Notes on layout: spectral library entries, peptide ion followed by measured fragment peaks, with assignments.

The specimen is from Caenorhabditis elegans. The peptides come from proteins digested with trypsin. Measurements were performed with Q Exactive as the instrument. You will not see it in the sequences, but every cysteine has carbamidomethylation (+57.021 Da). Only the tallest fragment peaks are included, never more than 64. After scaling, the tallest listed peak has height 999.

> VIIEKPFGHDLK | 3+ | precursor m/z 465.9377
104.05	92	?
110.07	84	immonium H
120.08	211	immonium F
129.10	999	y1-H2O
136.08	473	?
147.11	162	y1
173.13	206	?
185.16	518	a2
201.12	85	?
213.16	146	b2
227.18	27	?
233.16	30	?
240.13	177	?
243.13	90	?
260.20	152	y2
294.18	31	?
299.14	75	?
304.13	22	?
327.13	23	?
360.03	21	?
361.03	58	?
362.03	100	?
368.40	18	?
407.22	25	y7++
432.09	107	?
453.57	25	?
458.28	96	?
471.26	74	y8++
521.31	63	?
524.26	33	?
554.23	111	internal PFGHD
569.30	66	y5
583.79	89	?
592.32	152	y10++
634.38	91	?
648.87	51	y11++
667.32	30	internal PFGHDL
716.38	33	y6
717.37	75	?
733.46	143	?
795.40	56	?
804.50	141	?
813.42	373	y7
832.42	20	?
877.45	25	?
924.47	47	?
941.51	29	y8
1255.45	16	?
1271.03	17	?
Posterior probability: 0.99

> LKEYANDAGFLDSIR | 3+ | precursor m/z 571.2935
120.08	719	immonium F
129.10	348	?
136.08	285	immonium Y
157.13	117	?
175.12	236	y1
178.05	116	?
210.03	179	?
213.16	125	?
227.18	87	?
228.13	181	?
233.17	136	?
244.17	143	?
263.14	243	?
284.20	74	?
301.11	92	internal AND
326.24	94	?
341.22	37	?
359.23	29	?
371.23	37	b3
374.22	27	?
375.23	551	y3
383.26	32	?
417.70	117	b7++
434.22	42	?
449.20	24	?
460.25	26	?
468.18	25	?
490.26	999	y4
503.63	40	?
520.24	37	?
520.80	244	?
529.33	40	?
556.32	102	?
565.31	32	?
603.35	934	y5
621.39	118	?
629.40	73	?
650.08	30	?
685.91	133	?
686.41	137	?
719.36	82	?
750.41	248	y6
772.47	34	?
787.45	91	?
807.44	959	y7
812.47	35	?
834.40	197	b7
878.47	92	y8
905.43	33	b8
943.55	123	?
946.46	34	?
962.45	123	b9
1091.51	28	b10-H2O
1109.53	89	b10
1272.97	23	?
Posterior probability: 0.98